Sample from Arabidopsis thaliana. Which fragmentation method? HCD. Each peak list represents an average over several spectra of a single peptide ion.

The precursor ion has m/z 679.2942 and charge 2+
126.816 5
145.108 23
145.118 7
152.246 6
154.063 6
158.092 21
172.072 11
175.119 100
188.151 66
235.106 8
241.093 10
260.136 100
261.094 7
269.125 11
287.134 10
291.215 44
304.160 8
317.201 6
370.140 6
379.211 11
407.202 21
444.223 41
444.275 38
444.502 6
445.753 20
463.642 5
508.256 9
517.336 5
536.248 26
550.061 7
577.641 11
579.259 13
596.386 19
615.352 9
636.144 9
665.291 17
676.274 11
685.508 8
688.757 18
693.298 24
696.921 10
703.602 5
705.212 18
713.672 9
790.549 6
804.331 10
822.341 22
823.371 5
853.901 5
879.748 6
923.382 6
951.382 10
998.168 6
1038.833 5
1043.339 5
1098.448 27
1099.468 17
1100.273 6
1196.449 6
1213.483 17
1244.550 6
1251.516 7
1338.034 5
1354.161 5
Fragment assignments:
260.14  b1
175.12  y1
1098.45  y9
536.25  b3
693.30  y6
145.11  cleaved tag
822.34  y7
158.09  y1-NH3
407.20  b2
665.29  b4
1099.47  y9 13C
579.26  y5
379.21  a2
172.07  internal NG
676.27  y6-NH3
287.13  y2-NH3
951.38  y8
804.33  y7-H2O
508.26  a3
304.16  y2
261.09  internal ME
923.38  b7
Sequence: [+144.1021]-DFEENGSMER, secure, 99%
Monoisotopic mass: 1356.5738 Da
Residues whose order the peaks leave open: G6-S7